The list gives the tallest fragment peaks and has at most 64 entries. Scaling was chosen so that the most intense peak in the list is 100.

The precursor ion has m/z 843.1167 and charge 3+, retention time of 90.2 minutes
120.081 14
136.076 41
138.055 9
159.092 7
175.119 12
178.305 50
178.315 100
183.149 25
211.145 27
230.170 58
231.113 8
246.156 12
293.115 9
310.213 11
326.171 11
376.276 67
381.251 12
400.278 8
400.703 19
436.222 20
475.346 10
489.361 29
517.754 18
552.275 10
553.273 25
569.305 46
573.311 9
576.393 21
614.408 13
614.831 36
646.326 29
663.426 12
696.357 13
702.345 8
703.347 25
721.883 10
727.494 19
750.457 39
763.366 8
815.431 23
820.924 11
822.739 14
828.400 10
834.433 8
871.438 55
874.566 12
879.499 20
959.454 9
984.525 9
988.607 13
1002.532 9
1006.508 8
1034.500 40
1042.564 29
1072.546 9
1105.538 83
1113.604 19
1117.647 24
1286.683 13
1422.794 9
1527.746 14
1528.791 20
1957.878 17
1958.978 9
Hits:
1) [TMT6plex]-EATN[Deamidated]GPAYAPIVAYESSSLK[TMT6plex] 95%
Mods: a TMT 6/10/11-plex tag on the N-terminus, deamidation on N4 and a TMT 6/10/11-plex tag on K20
Molecular formula: C108[13C]8H181N23[15N]2O37
Precursor error: +0.9 ppm
Assigned peaks:
376.276	y1
489.361	y2
576.393	y3
663.426	y4
750.457	y5
879.499	y6
1042.564	y7
1113.604	y8
1422.794	y11
646.326	b4
703.347	b5
871.438	b7
1034.500	b8
1105.538	b9
1006.508	a8
310.213	int. PIV
381.251	int. APIV
136.076	immonium Y
230.170	intact tag

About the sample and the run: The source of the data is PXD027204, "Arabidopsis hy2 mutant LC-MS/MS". Origin (species): Arabidopsis thaliana. Enzyme: trypsin. The spectra come from Orbitrap Fusion Lumos, and fragmentation was by HCD.